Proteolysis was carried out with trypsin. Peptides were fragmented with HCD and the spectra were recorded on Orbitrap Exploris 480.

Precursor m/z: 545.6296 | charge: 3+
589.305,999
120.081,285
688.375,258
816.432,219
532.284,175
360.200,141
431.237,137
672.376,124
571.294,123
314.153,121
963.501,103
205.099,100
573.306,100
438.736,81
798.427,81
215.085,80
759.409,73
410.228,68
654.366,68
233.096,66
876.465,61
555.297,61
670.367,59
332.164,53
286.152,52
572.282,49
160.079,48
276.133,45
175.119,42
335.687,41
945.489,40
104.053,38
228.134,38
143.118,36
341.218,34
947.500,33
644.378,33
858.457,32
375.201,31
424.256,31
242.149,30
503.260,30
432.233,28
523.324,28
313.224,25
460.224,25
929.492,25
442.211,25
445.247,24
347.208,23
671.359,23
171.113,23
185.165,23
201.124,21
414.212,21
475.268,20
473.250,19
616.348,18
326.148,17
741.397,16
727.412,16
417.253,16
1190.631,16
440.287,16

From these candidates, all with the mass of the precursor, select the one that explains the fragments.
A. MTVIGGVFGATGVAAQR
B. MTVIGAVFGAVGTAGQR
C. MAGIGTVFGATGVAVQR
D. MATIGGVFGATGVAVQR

Pick B, MTVIGAVFGAVGTAGQR. Matched b and y fragment ions: 5 for A, 17 for B, 2 for C and 1 for D.

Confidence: 0.99
Assignments:
- 175.119: y1 +R
- 360.200: y3 +GQ
- 431.237: y4 +A
- 532.284: y5 +T
- 589.305: y6 +G
- 688.375: y7 +V
- 759.409: y8 +A
- 816.432: y9 +G
- 963.501: y10 +F
- 1190.631: y13 +GAV
- 233.096: b2 +MT
- 332.164: b3 +V
- 445.247: b4 +I
- 573.306: b6 +GA
- 672.376: b7 +V
- 876.465: b9 +FG
- 947.500: b10 +A
- 286.152: y2-NH3
- 414.212: y4-NH3
- 571.294: y6-H2O
- 572.282: y6-NH3
- 670.367: y7-H2O
- 335.687: y7-H2O^2+
- 741.397: y8-H2O
- 798.427: y9-H2O
- 945.489: y10-H2O
- 473.250: y10-H2O^2+
- 215.085: b2-H2O
- 314.153: b3-H2O
- 555.297: b6-H2O
- 654.366: b7-H2O
- 858.457: b9-H2O
- 929.492: b10-H2O
- 205.099: a2
- 417.253: a4
- 644.378: a7
- 143.118: int IG-CO
- 171.113: int IG
- 201.124: int TV
- 228.134: int GAV
- 242.149: int IGA
- 276.133: int FGA
- 341.218: int VIGA
- 375.201: int GAVF
- 104.053: immonium M
- 120.081: immonium F